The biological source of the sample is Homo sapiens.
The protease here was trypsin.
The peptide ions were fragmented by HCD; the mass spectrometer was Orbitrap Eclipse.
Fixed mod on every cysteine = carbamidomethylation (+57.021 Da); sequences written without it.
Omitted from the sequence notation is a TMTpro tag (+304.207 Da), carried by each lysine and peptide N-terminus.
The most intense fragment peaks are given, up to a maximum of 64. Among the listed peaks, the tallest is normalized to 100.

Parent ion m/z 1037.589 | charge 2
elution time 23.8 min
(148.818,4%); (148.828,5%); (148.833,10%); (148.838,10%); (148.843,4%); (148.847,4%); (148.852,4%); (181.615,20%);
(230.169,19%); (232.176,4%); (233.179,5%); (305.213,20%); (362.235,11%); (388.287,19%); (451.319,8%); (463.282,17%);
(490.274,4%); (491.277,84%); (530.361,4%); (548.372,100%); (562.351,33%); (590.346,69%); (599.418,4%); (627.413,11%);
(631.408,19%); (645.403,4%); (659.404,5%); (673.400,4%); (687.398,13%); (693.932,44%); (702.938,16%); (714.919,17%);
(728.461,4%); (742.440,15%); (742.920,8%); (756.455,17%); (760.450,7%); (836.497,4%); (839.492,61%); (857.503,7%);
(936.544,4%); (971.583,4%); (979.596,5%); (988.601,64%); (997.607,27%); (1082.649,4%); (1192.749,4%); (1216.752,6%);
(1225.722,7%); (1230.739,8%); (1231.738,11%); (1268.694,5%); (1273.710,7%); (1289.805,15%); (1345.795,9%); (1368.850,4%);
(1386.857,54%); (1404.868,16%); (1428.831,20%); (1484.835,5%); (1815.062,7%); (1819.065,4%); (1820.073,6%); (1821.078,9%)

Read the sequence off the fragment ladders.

Charge 2+ and m/z 1037.589 put the neutral mass of the precursor at 2073.163 Da.

For the y series, read from the C-terminus and start from water plus a proton (19.018):
y1 451.319: +432.301 = K(+304.21)
y2 548.372: +97.053 = P
y ion 1484.835: +936.463 = a gap, not read here
MH+ exceeds the last y ion by 589.34, corresponding to a gap consistent with E + R, or V + W, after taking off the terminal +304.21

From a start of one proton (1.007), the b ions read from the N-terminal end:
b1 362.235: +361.228 = G with the terminal +304.21
b2 491.277: +129.042 = E
b3 590.346: +99.069 = V
b4 687.398: +97.052 = P
b6 1216.752: +529.354 = a gap consistent with K(+304.21) + P
b7 1345.795: +129.043 = E
Subtracting water and the last b ion from MH+: 710.37 = a gap, not read here

From b 1345.795, y 548.372 and the neutral mass: 181.01 = T(+79.97)

Result: GEVP{529.354}ET[Phospho]PK, incomplete where a mass is shown.

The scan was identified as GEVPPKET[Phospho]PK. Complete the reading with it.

529.354 Da is PK[TMTpro], whose residues add up to 529.355.
Peptide mass: 2073.169 Da (calculated).

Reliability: almost certain, 99%
Fragment annotation:
548.372	y2
491.277	b2
590.346	b3
988.601	p-H3PO4(2+)
1386.857	y7-H3PO4
693.932	y7-H3PO4(2+)
562.351	a3
1428.831	b8-H3PO4
305.213	cleaved tag
631.408	y3-H3PO4
463.282	a2
756.455	internal PPKE
714.919	b8-H3PO4(2+)
1289.805	y6-H3PO4
687.398	b4
362.235	b1
627.413	internal PPK
1345.795	b7
451.319	y1
742.920	y7(2+)
760.450	y4-H3PO4
1273.710	y5-NH3
1216.752	b6
659.404	a4
1484.835	y7
673.400	b7(2+)
645.403	y6-H3PO4(2+)
530.361	y2-H2O
1192.749	y5-H3PO4